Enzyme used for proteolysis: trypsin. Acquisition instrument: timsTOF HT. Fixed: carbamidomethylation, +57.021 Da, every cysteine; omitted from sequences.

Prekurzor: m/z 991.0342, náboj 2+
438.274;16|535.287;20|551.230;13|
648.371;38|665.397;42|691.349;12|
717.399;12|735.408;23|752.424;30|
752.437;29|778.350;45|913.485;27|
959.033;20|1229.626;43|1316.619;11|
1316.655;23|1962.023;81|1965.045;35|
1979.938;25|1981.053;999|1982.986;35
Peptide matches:
- VGPALNLSPQLINLM[Oxidation]NDR (fairly high)
PTMs: oxidation on M15 | Molecular formula: C85H145N25O27S | Mass error: +3.8 ppm | Precursor neutral mass: 1980.054 Da | Residues the ladder does not order: V1-L5, N6-L7, P9-I12, N13-L14, M15-R18
Marked peaks: [(438.274, "b5"), (535.287, "b6-NH3"), (551.230, "y4"), (648.371, "b7-NH3"), (665.397, "b7"), (735.408, "b8-NH3"), (752.424, "b8"), (778.350, "y6"), (959.033, "parent-CH4SO 2+"), (1229.626, "y10"), (1316.655, "y11"), (1981.053, "parent")]